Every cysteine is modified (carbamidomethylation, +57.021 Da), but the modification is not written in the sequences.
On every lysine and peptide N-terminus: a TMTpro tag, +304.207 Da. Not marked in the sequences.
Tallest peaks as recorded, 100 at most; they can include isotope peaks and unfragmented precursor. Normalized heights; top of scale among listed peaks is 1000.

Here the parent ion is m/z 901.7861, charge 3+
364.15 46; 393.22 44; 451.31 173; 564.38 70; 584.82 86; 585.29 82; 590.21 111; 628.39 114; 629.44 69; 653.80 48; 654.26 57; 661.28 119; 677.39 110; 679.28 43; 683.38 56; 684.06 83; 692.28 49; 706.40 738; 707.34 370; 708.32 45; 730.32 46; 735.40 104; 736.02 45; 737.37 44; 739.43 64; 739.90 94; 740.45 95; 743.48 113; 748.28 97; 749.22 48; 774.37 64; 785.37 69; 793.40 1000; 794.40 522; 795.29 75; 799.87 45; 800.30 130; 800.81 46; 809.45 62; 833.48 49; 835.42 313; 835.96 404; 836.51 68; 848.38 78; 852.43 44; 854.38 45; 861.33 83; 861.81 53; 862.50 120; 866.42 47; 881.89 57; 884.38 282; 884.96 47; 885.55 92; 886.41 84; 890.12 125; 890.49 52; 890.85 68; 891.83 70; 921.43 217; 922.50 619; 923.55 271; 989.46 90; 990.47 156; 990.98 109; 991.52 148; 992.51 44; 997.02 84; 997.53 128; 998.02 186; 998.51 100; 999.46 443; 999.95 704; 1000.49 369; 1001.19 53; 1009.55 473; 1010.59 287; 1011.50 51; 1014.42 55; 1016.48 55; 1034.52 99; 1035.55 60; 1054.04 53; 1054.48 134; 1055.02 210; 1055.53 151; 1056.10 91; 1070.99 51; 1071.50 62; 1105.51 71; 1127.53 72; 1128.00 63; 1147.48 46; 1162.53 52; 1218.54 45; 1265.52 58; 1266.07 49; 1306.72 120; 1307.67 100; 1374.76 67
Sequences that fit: {"FEDLLSPAEYEALQSPSEAFR": "very high"}
Modifications: only the fixed ones; Calculated mass: 2702.3400 Da; Error: -1.3 ppm; Share of listed intensity explained: 46%; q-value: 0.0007; Source protein: DNA-directed RNA polymerase I subunit RPA49 (POLR1E, Q9GZS1); Residues: 216-236
Peak labels:
  793.40 y7
  706.40 y6
  999.95 b15^2
  922.50 b5
  794.40 y7 13C
  1009.55 b6
  707.34 y6 13C
  835.42 b12^2
  1010.59 b6 13C
  923.55 b5 13C
  921.43 y8
  990.47 b15-H2O^2
  1306.72 b9
  735.40 b10^2
  1307.67 b9 13C
  1034.52 y9
  1105.51 y10
  809.45 b4
  1035.55 y9 13C
  1016.48 y9-H2O
  393.22 y3

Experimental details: The sample under study is from Homo sapiens. Experimental condition: strain: Ramos; material: cells; extract: streptavidin enrichment of probe-labelled proteins (protein-directed ABPP); method: TMT multiplex, MS3, Orbitrap; multiplexed conditions: DMSO or competitors FWG-1A, FWG-1B, FWG-2A, FWG-2B (50 µM, 3 h) followed by alkyne probes FWG-3A, FWG-3B, FWG-4A, FWG-4B (10 µM, 1 h); fraction: 06. The proteins underwent trypsin digestion. Note that fragmentation was by CID. Fragment masses are of low resolution, good to about 0.5 m/z.